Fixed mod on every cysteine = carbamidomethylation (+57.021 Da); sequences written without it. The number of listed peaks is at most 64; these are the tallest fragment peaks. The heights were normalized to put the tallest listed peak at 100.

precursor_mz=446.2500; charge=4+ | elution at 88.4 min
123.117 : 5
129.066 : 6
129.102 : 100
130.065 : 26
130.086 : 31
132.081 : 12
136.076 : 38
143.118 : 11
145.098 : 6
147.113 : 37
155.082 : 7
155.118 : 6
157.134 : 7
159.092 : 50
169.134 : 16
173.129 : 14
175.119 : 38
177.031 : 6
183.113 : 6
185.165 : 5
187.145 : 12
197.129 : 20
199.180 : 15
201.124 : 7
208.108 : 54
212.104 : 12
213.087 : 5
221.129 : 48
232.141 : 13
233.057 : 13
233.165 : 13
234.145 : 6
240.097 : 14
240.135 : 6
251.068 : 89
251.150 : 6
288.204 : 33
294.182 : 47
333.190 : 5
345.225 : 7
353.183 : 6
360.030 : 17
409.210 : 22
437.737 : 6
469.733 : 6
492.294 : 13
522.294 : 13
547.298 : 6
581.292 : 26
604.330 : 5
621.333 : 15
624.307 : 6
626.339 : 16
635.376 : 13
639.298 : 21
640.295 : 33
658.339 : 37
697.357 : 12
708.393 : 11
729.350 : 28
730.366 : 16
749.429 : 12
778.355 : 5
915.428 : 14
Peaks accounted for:
m/z 175.119: y1
m/z 232.141: y2
m/z 345.225: y3
m/z 492.294: y4
m/z 621.333: y5
m/z 749.429: y6
m/z 547.298: y9^2
m/z 604.330: y10^2
m/z 697.357: y11^2
m/z 159.092: immonium W
Best match: KFIWNSEKKEFLGR
Reliability: fairly high
Modified residues: none; Mass error: +4.7 ppm; Intensity explained: 14%; Taxon: Homo sapiens; Stretches of unproven order: K1-I3, S6-K8

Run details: Species sampled: Homo sapiens. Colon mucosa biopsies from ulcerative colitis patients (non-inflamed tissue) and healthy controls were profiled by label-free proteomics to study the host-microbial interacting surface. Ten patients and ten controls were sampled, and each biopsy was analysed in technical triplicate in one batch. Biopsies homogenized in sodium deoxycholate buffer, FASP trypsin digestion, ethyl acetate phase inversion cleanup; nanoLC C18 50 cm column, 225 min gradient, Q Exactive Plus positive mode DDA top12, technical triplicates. Sample details: material: colon mucosa biopsy (sigmoid); clinical group: ulcerative colitis (non-inflamed tissue); method: nanoLC C18, Q Exactive Plus, positive DDA, label-free. Protease for the digest: trypsin. Peptides were fragmented with HCD.